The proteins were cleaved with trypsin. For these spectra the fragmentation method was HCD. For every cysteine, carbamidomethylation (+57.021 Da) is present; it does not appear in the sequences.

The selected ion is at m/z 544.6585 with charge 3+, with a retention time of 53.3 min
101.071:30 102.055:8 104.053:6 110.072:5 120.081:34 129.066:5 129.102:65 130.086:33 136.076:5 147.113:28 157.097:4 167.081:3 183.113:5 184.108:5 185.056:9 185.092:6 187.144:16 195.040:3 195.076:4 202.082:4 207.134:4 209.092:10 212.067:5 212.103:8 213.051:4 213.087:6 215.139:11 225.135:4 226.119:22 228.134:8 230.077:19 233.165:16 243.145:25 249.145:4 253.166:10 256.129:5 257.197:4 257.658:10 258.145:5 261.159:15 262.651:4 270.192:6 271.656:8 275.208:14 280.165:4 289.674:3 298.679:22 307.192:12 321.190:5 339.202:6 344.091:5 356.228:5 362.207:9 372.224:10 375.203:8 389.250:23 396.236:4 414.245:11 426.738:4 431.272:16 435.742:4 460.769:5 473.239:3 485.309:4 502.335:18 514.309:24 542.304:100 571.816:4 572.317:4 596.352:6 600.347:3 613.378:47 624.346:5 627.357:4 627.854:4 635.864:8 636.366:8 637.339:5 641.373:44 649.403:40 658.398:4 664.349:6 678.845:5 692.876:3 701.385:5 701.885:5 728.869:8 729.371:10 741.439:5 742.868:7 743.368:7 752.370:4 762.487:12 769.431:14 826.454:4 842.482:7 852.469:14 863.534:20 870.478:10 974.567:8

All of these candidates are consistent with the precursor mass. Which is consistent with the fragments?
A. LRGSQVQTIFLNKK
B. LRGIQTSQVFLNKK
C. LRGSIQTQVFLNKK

Best fit: A
Per candidate, the matched b and y ions number 16 for A, 6 for B and 7 for C.

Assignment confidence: very strong
Annotation:
  101.071 immonium Q
  120.081 immonium F
  129.102 y(1)-H2O+
  130.086 y(1)-NH3+
  147.113 y(1)+
  187.144 internal-TI-CO
  215.139 internal-TI
  228.134 internal-QV
  233.165 internal-IF-CO
  243.145 internal-NK
  253.166 b(2)-NH3+
  257.197 y(2)-H2O+
  261.159 internal-IF
  262.651 b(5)-H2O++
  270.192 b(2)+
  271.656 b(5)++
  275.208 y(2)+
  321.190 b(6)++
  356.228 internal-LNK
  362.207 internal-TIF
  372.224 y(3)-NH3+
  375.203 internal-FLN
  389.250 y(3)+
  396.236 b(4)-H2O+
  414.245 b(4)+
  426.738 b(8)-H2O++
  435.742 b(8)++
  485.309 y(4)-NH3+
  502.335 y(4)+
  514.309 a(5)+
  542.304 b(5)+
  613.378 a(6)+
  624.346 b(6)-NH3+
  641.373 b(6)+
  649.403 y(5)+
  741.439 a(7)+
  762.487 y(6)+
  769.431 b(7)+
  842.482 a(8)+
  852.469 b(8)-H2O+
  863.534 y(7)+
  870.478 b(8)+
  974.567 y(8)-NH3+